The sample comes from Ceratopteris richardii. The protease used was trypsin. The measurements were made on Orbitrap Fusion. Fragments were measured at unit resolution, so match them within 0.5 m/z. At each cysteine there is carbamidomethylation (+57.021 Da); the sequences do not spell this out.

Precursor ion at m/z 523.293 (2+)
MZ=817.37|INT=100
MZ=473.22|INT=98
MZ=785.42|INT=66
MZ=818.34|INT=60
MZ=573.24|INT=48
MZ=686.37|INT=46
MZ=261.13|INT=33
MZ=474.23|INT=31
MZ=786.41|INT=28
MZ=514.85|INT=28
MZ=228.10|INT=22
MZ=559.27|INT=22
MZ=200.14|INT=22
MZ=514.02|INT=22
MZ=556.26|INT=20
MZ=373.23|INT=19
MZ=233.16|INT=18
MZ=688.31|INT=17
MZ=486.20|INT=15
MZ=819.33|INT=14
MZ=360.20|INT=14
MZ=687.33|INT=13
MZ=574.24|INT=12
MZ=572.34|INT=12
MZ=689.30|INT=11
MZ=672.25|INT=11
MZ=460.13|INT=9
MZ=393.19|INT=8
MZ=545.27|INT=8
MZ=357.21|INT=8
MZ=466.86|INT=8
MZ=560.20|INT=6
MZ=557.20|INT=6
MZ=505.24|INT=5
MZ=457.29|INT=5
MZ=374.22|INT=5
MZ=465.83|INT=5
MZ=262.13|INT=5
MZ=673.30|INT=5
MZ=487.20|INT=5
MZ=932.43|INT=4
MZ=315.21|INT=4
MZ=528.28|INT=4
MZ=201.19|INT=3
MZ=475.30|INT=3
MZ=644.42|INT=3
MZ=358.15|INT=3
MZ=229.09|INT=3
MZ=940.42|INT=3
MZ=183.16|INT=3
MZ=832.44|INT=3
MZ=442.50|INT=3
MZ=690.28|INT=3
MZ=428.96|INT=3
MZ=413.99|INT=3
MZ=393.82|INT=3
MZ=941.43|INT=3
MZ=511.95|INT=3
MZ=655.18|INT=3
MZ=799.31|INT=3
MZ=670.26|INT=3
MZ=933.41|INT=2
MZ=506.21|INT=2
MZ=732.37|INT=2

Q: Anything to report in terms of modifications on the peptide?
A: Nope.

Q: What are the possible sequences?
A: IFVNVPNSR
Confidence: 99%

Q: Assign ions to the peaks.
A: 262.13 y2, 473.22 y4, 572.34 y5, 686.37 y6, 785.42 y7, 393.19 y7++, 932.43 y8, 466.86 y8++, 261.13 b2, 360.20 b3, 573.24 b5, 670.26 b6, 228.10 y4-H2O++, 457.29 b4-NH3, 556.26 b5-NH3, 233.16 a2, 545.27 a5, 557.20 b5-NH3 iso1, 574.24 b5 iso1, 687.33 y6 iso1, 786.41 y7 iso1, 933.41 y8 iso1

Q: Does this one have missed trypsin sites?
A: The peptide contains none.

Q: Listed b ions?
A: b2, b3, b5 and b6.

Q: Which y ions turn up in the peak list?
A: y2, y4, y5, y6, y7 and y8.

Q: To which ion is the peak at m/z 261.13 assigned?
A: What appears at m/z 261.13 is b2, namely the first 2 residues (IF), charge 1+.